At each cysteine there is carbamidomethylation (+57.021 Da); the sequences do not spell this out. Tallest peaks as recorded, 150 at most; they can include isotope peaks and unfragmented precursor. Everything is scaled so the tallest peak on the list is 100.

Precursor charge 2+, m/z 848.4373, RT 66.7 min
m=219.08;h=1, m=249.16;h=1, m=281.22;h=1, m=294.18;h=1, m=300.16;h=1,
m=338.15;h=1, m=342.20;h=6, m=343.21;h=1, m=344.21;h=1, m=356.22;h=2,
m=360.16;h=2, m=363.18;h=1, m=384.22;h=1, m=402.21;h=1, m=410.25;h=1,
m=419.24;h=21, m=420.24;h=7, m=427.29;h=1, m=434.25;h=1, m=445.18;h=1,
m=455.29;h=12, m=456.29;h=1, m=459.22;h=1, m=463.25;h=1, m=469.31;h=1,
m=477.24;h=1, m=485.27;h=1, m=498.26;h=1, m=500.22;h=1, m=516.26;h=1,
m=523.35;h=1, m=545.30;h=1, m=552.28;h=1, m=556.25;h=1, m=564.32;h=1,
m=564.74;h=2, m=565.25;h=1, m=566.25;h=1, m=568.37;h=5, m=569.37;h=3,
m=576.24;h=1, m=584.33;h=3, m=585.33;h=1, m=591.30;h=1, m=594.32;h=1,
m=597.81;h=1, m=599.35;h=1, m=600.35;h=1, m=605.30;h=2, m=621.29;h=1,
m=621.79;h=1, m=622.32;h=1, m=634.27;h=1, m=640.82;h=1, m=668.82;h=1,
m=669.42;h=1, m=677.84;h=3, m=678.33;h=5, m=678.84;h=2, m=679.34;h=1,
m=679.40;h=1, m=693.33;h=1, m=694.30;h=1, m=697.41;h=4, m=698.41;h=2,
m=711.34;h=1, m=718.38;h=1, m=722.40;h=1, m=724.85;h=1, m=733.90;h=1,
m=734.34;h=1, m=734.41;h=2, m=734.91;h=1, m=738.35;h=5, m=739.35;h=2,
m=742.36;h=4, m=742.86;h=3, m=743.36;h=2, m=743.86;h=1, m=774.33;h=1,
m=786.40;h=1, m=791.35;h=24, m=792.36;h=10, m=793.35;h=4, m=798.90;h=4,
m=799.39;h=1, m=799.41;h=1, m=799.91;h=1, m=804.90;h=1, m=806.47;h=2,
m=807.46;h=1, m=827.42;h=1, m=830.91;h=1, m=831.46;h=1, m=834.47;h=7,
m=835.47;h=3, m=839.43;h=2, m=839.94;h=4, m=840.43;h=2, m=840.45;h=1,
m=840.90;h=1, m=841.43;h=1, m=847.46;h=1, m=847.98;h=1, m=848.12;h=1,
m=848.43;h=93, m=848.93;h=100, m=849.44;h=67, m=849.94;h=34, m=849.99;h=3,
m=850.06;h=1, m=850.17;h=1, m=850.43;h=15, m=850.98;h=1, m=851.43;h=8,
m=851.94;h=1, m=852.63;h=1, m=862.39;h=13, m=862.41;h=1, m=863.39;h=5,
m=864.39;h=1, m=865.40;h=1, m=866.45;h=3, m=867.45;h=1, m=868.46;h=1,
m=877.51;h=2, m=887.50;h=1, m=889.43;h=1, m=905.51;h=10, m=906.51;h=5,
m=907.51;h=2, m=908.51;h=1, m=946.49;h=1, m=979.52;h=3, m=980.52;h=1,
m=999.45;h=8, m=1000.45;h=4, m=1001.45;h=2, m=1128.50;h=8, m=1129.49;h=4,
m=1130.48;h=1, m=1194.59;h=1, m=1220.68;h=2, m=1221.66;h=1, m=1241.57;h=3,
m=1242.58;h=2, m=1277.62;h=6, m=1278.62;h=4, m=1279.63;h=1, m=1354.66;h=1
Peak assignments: [(419.24, "y3"), (694.30, "y5"), (791.35, "y6"), (862.39, "y7"), (999.45, "y8"), (500.22, "y8^2"), (1128.50, "y9"), (564.74, "y9^2"), (1241.57, "y10"), (621.29, "y10^2"), (1354.66, "y11"), (677.84, "y11^2"), (742.36, "y12^2"), (798.90, "y13^2"), (342.20, "b3"), (455.29, "b4"), (568.37, "b5"), (697.41, "b6"), (834.47, "b7"), (905.51, "b8"), (1277.62, "b11"), (402.21, "y3-17"), (516.26, "y4-18"), (774.33, "y6-17"), (668.82, "y11-18^2"), (679.40, "b6-18"), (887.50, "b8-18"), (427.29, "a4"), (669.42, "a6"), (806.47, "a7"), (877.51, "a8"), (839.43, "precursor-18^2"), (848.43, "precursor^2"), (338.15, "int. EHA"), (356.22, "int. LEL"), (360.16, "int. DPF"), (469.31, "int. LELI"), (343.21, "b3 isotope"), (420.24, "y3 isotope"), (456.29, "b4 isotope"), (569.37, "b5 isotope"), (621.79, "y10^2 isotope"), (678.33, "y11^2 isotope"), (678.84, "y11^2 2nd isotope"), (679.34, "y11^2 3rd isotope"), (698.41, "b6 isotope"), (742.86, "y12^2 isotope"), (743.36, "y12^2 2nd isotope"), (743.86, "y12^2 3rd isotope"), (792.36, "y6 isotope"), (799.39, "y13^2 isotope"), (835.47, "b7 isotope"), (848.93, "precursor^2 isotope"), (849.44, "precursor^2 2nd isotope"), (849.94, "precursor^2 3rd isotope"), (863.39, "y7 isotope"), (906.51, "b8 isotope"), (907.51, "b8 2nd isotope"), (908.51, "b8 3rd isotope"), (1000.45, "y8 isotope"), (1001.45, "y8 2nd isotope"), (1129.49, "y9 isotope"), (1242.58, "y10 isotope"), (1278.62, "b11 isotope"), (1279.63, "b11 2nd isotope")]
Top candidate: VLELIEHAPCDPFR, probability 0.99
Modified residues: only the fixed ones
Formula: C76H118N20O22S
Precursor mass error: +8.9 ppm
Share of listed intensity explained: 81%
Bond coverage: 10 of 13
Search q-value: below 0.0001
Probable second peptide in the scan: ETFVQIIKPSMEFK (2+), giving y2 294.18, b4 477.24, b5 605.30, b6 718.38, y6 738.35, b7 831.46, y7 866.45, y8 979.52

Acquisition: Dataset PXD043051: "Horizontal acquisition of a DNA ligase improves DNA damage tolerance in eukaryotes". The sample under study is from Adineta vaga. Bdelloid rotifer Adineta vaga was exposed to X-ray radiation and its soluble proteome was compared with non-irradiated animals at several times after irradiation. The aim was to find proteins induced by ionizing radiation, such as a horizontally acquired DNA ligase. The sample: material: whole animal soluble protein extract. Peptides were produced with trypsin as the protease. Mass spectrometer used: timsTOF Pro.